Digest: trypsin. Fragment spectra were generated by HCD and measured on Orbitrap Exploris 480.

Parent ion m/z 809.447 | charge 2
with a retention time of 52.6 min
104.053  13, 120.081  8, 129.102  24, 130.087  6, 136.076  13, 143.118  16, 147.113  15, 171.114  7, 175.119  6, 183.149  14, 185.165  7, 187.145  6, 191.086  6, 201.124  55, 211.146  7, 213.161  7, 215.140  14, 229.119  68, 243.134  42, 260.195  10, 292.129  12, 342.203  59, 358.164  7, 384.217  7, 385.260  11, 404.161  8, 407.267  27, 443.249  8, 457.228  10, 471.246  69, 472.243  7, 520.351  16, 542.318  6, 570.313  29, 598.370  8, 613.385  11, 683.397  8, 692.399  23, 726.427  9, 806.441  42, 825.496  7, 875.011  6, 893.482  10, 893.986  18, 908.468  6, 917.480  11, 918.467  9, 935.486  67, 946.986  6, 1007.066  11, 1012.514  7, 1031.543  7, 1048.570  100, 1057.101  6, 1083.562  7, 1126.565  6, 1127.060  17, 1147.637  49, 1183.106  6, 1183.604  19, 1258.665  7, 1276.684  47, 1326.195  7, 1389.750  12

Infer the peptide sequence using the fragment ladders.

The neutral mass is 1616.879 Da for the 2+ precursor at m/z 809.447.

y fragments, read from the C-terminus, starting with one water and one proton (19.018):
y1 147.113: +128.095 = K
y2 260.195: +113.082 = L/I
y3 407.267: +147.072 = F
y4 520.351: +113.084 = L/I
y6 692.399: +172.048 = a gap that may be D + G (this step gives no order)
y7 806.441: +114.042 = N
y8 935.486: +129.045 = E
y9 1048.570: +113.084 = L/I
y10 1147.637: +99.067 = V
y11 1276.684: +129.047 = E
Delta mass, final y ion to intact peptide (MH+): 341.20 = unidentified residues

Stepping through the b ions from the N-terminus, beginning from a proton (1.007):
b2 229.119: +228.112 = a gap that may be D + L/I, or E + V, or M + P (this step gives no order)
b3 342.203: +113.084 = L/I
b4 471.246: +129.043 = E
b5 570.313: +99.067 = V
b6 683.397: +113.084 = L/I

Partial sequence: [gap 228.112]LEVLEN[gap 172.048]LFLK. Any L could be I.

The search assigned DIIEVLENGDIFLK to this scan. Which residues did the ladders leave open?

DI weighs 228.111, for the gap of 228.112.
GD weighs 172.048, for the gap of 172.048.
Total: 1616.866 Da calculated, 1616.879 Da from the precursor.

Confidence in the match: 0.99
Fragment matches: 120.081 is immonium F, 129.102 is y1-H2O, 130.087 is y1-NH3, 147.113 is y1, 185.165 is internal VL-CO, 201.124 is a2, 213.161 is internal VL, 215.140 is internal IE-CO, 229.119 is b2, 243.134 is internal IE, 260.195 is y2, 342.203 is b3, 407.267 is y3, 443.249 is a4, 471.246 is b4, 520.351 is y4, 542.318 is a5, 570.313 is b5, 683.397 is b6, 692.399 is y6, 806.441 is y7, 908.468 is b8-H2O, 917.480 is y8-H2O, 918.467 is y8-NH3, 935.486 is y8, 1031.543 is y9-NH3, 1048.570 is y9, 1147.637 is y10, 1258.665 is y11-H2O, 1276.684 is y11